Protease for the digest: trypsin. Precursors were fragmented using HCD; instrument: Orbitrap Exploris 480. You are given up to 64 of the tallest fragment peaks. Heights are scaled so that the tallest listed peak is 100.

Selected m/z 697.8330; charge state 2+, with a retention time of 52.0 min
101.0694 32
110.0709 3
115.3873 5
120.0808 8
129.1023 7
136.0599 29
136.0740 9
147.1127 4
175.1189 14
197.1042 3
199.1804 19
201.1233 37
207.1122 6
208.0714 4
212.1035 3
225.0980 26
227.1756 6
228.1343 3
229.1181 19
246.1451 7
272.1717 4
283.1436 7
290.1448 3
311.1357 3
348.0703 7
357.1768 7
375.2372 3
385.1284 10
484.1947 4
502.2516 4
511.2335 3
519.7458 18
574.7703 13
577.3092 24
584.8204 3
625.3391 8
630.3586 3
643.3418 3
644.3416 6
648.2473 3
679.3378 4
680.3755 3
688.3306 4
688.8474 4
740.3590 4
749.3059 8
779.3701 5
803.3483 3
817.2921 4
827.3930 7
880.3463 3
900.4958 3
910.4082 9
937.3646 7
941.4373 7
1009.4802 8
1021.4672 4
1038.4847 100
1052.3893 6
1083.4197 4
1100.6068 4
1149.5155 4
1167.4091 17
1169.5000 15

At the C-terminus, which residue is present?
It is arginine (R).

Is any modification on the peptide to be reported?
None.

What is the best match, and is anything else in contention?
* DLQPNSDSYTVR | 99%

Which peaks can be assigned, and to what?
y1 (175.1189), y3 (375.2372), y6 (740.3590), y7 (827.3930), y8 (941.4373), y9 (1038.4847), y9++ (519.7458), b2 (229.1181), b3 (357.1768), y9-NH3 (1021.4672), y9-NH3++ (511.2335), y10-NH3 (1149.5155), y10-H2O++ (574.7703), a2 (201.1233), internal PN (212.1035), imm. Q (101.0694), imm. Y (136.0740)

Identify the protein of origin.
UvrABC system protein A (DWW10_13065, A0A412Y6J8, Bacteroides intestinalis), residues 561 to 572 (shared; other genes: 3).

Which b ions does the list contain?
b2 and b3.

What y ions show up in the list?
y1, y3, y6, y7, y8 and y9.

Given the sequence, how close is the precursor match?
Theoretical m/z = 697.8310, thus error = +2.9 ppm.